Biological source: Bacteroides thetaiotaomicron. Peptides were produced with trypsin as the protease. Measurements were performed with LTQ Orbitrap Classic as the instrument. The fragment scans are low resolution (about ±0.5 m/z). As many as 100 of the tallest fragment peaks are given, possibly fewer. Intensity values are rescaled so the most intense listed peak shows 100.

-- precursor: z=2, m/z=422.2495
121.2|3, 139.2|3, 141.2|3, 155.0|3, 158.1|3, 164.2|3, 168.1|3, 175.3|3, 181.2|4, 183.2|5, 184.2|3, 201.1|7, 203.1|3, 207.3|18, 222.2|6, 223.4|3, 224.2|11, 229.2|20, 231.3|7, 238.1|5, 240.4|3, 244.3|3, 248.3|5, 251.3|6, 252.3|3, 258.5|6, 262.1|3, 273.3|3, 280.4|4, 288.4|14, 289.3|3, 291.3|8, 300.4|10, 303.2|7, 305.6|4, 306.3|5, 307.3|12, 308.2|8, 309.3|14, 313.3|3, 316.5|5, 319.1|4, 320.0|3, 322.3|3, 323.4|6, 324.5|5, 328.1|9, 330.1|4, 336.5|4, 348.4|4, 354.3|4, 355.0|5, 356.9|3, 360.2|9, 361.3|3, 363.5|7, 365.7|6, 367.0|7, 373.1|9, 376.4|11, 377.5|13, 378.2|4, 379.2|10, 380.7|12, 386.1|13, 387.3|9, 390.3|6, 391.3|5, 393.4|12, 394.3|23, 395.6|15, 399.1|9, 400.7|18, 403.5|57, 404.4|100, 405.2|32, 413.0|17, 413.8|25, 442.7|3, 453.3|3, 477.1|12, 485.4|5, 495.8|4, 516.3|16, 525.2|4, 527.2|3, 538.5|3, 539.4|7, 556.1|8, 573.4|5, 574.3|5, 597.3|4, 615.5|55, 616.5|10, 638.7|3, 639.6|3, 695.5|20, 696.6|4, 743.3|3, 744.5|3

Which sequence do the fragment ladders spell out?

At charge 2+, a precursor m/z of 422.2495 gives a neutral mass of 842.484 Da.

Beginning at water plus a proton (19.018), read the y ions from the C-terminus:
y1 175.3: +156.3 = R
y2 288.4: +113.1 = L/I
y3 403.5: +115.1 = D
y4 516.3: +112.8 = L/I
y5 615.5: +99.2 = V
y6 744.5: +129.0 = E
From the last y ion to the whole peptide (MH+): 99.0 = V

b series, reading in from the N-terminus, initial value a proton (1.007):
b2 229.2: +228.2 = a mass that would fit D + L/I, or E + V, or M + P, or N + N
b3 328.1: +98.9 = V

Peptide: VEVIDIR | calculated mass: 842.486 Da. The steps do not tell L from I, so the letters chosen there are not shown by the ladders.

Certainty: 90%
Runners-up: DLVEVIR (confidence 5%)
Assignments for the leading candidate: 175.3: y1; 229.2: b2; 288.4: y2; 300.4: a3; 328.1: b3; 403.5: y3; 516.3: y4; 538.5: b5-H2O; 615.5: y5; 616.5: y5 isotope; 744.5: y6